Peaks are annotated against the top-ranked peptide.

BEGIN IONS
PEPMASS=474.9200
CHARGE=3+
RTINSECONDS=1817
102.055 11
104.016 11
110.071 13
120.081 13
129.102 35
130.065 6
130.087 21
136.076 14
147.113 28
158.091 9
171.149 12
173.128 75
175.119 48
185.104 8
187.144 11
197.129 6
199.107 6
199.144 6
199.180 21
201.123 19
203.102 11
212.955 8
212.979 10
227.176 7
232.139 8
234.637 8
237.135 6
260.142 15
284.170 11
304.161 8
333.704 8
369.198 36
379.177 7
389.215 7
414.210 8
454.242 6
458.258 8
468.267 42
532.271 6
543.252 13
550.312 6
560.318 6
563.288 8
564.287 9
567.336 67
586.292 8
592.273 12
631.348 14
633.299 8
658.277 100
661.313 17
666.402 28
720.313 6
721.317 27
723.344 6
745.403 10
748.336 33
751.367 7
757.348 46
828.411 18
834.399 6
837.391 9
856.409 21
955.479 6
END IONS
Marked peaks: 175.12 -> y1, 232.14 -> y2, 369.20 -> y3, 468.27 -> y4, 234.64 -> y4++, 567.34 -> y5, 284.17 -> y5++, 666.40 -> y6, 333.70 -> y6++, 185.10 -> b1, 414.21 -> b4, 543.25 -> b5, 658.28 -> b6, 757.35 -> b7, 379.18 -> b7++, 856.41 -> b8, 955.48 -> b9, 158.09 -> y1-NH3, 550.31 -> y5-NH3, 532.27 -> y10-NH3++, 171.15 -> internal VV-CO, 199.14 -> internal VV, 237.14 -> internal VH, 102.06 -> imm. E, 110.07 -> imm. H
Best candidate: [Formyl]-RASAEDVVVVHGR (prob. 60%); RAS[Formyl]AEDVVVVHGR (prob. 10%)
Observed mass: 1421.738 Da

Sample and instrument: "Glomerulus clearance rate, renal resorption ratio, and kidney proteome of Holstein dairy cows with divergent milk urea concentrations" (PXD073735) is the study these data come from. The material is from Bos taurus. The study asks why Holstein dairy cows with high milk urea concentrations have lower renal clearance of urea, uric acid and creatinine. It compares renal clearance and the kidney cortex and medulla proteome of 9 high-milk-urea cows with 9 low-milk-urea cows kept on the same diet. The sample: strain: German Holstein; material: kidney cortex and medulla; medium: total mixed ration, 15% crude protein. The digesting enzyme was trypsin. What were the spectra measured on? Q Exactive HF.